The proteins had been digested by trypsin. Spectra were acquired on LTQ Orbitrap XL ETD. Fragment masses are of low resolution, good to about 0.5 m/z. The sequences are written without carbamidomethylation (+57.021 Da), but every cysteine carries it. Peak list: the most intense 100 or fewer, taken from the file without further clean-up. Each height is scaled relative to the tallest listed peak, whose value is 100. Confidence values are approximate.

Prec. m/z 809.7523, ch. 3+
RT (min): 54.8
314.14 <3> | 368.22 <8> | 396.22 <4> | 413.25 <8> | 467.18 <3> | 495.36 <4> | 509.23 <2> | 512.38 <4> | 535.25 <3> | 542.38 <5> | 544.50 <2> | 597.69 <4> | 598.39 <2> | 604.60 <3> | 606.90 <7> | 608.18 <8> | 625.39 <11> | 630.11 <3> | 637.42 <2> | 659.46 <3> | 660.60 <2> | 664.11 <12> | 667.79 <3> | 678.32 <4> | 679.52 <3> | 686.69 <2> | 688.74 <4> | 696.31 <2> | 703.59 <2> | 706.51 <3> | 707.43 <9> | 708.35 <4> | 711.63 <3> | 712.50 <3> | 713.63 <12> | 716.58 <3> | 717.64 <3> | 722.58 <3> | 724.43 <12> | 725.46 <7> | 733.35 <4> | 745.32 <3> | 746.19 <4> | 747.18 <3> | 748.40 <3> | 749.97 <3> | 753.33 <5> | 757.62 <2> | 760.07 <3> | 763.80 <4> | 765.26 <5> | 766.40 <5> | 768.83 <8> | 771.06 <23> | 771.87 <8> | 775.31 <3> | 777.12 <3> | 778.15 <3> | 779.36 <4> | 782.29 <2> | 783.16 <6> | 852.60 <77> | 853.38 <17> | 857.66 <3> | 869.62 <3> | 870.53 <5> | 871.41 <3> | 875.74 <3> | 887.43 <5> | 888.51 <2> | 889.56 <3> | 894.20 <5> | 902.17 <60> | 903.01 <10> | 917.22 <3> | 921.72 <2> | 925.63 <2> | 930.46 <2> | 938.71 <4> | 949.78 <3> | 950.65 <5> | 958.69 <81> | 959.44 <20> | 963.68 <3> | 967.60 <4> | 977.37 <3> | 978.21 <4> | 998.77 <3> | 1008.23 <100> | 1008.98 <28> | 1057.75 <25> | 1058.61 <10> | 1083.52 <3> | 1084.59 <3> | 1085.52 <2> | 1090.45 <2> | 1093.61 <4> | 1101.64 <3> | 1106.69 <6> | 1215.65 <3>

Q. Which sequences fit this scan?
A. GANAVVLVYDVNEPQTFHGLQR
Confidence: very strong, 99%

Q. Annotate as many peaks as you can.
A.
314.14: b4+
413.25: b5+
512.38: b6+
625.39: b7+
664.11: y11++ or b13-H2O++
707.43: b8-NH3+
708.35: b8-NH3+ isotope
713.63: y12++
724.43: b8+
725.46: b8+ isotope
771.06: y13++
852.60: y14++
887.43: b9+
888.51: b9+ isotope
902.17: y15++
958.69: y16++
1008.23: y17++
1057.75: y18++
1101.64: b11+
1215.65: b12+

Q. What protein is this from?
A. Small GTP-binding protein Rab18 (TCDM_11609, V5D027), residues 85 to 106.

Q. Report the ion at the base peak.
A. The peak at m/z 1008.23 is the ion y17++, which here means the last 17 residues (VLVYDVNEPQTFHGLQR), charge 2+.

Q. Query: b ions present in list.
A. b4, b5, b6, b7, b8, b9, b11 and b12.

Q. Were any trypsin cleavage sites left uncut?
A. No missed sites.